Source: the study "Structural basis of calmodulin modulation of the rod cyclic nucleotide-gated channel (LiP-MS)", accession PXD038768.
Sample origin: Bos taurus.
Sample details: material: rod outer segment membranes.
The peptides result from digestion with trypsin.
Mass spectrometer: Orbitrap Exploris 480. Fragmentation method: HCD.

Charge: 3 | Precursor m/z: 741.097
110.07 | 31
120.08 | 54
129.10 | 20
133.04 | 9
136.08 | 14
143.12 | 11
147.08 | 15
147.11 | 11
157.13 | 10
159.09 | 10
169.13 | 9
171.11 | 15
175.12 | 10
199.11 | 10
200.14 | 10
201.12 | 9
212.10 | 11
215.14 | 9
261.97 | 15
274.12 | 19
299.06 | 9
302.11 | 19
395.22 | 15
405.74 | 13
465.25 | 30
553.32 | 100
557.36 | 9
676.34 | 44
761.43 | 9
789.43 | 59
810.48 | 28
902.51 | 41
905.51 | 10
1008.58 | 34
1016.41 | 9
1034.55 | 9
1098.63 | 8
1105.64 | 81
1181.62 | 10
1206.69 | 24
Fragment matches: Imm-H 110.07; internal VA-CO 143.12; internal VA 171.11; y1 175.12; internal TP 199.11; internal PN 212.10; internal IT 215.14; b7++ 395.22; y8++ 405.74; b4 465.25; y11++ 553.32; b6 676.34; a7 761.43; b7 789.43; y8 810.48; b8 902.51; y10 1008.58; b10-H2O 1098.63; y11 1105.64; y12 1206.69
Interpretation: HLDVPNIIITPPTPTGVALPR (90%)
Elemental formula: C102H169N27O28
Calculated mass: 2220.2630 Da
Explained intensity: 68%
Cleavages seen: 9 of 20
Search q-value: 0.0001
Source protein: Chromosome 16 open reading frame 74 (C18H16orf74, A0AAA9TXH9)
Stretches of unproven order: H1-V4, P5-N6, P12-T13, P14-P20